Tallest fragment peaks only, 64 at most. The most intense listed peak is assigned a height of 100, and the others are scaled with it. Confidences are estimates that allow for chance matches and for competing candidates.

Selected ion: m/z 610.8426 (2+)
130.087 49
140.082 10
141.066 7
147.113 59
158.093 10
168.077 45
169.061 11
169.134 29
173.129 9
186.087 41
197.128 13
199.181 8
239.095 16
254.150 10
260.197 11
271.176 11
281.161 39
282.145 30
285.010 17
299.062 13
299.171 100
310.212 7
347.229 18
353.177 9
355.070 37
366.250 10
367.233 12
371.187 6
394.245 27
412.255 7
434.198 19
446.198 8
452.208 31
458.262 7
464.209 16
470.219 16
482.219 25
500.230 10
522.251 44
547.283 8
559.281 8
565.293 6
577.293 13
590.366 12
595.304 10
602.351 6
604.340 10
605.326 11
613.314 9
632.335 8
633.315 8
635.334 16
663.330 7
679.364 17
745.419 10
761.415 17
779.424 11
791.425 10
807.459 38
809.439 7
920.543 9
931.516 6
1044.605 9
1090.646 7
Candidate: QGLLPVLESLK with an aluminium ion in place of three protons (+23.958 Da) (unlocalised)
P(correct): 90%
Alternatives: n/a
Neutral mass: 1219.671 Da
Explained peaks: 299.171 is b3, 147.113 is y1, 130.087 is y1-NH3, 168.077 is b2-H2O, 186.087 is b2, 281.161 is b3-H2O, 282.145 is b3-NH3, 169.134 is int(PV-CO), 394.245 is b4-H2O, 482.219 is y4-H2O, 347.229 is y3, 197.128 is int(PV), 590.366 is b6-H2O, 169.061 is b2-NH3, 260.197 is y2, 271.176 is a3, 791.425 is y7-H2O, 158.093 is a2, 500.230 is y4, 595.304 is y5-H2O, 613.314 is y5, 412.255 is b4, 310.212 is int(LPV), 663.330 is int(PVLE[Cation:Al]SL), 809.439 is y7

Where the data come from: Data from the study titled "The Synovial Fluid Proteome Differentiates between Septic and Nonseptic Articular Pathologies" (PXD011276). Sample from Equus caballus. Recorded for this sample: material: synovial fluid; health: osteochondrosis; extract: ProteoMiner low-abundance protein enrichment, on-bead tryptic digest. Proteolysis: trypsin. Analysis was carried out on Q Exactive.